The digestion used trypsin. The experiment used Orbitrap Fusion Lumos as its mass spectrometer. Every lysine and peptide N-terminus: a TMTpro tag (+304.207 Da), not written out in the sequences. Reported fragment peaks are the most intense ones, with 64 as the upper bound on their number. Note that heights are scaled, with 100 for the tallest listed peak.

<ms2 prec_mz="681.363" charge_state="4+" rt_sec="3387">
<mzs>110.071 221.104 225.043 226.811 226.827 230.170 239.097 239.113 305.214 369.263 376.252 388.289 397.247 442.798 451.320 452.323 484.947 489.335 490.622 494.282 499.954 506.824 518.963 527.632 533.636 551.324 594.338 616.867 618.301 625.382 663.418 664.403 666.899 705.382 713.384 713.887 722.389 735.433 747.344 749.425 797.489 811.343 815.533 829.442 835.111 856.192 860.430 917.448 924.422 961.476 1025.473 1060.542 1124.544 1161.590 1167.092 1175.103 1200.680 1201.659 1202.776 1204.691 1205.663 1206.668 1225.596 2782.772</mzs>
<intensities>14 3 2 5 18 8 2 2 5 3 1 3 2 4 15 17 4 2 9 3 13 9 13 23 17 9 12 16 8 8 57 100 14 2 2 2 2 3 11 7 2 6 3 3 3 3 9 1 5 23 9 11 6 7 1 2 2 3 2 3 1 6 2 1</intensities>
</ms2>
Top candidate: KFQYGQHTVTLETGMM[Oxidation]AR
Reliability: toss-up
Other possibilities: KFQYGQHTVTLETGM[Oxidation]MAR (toss-up)
Labelled peaks (first sequence): {"110.071": "immonium H", "305.214": "cleaved tag", "369.263": "b1^2", "442.798": "b2^2", "499.954": "b7^3", "506.824": "b3^2", "533.636": "b8^3", "616.867": "b5^2", "618.301": "y6-CH4SO", "747.344": "y7-CH4SO", "749.425": "b7^2", "811.343": "y7", "860.430": "y8-CH4SO", "924.422": "y8", "961.476": "y9-CH4SO", "1025.473": "y9", "1060.542": "y10-CH4SO", "1124.544": "y10", "1161.590": "y11-CH4SO", "1225.596": "y11"}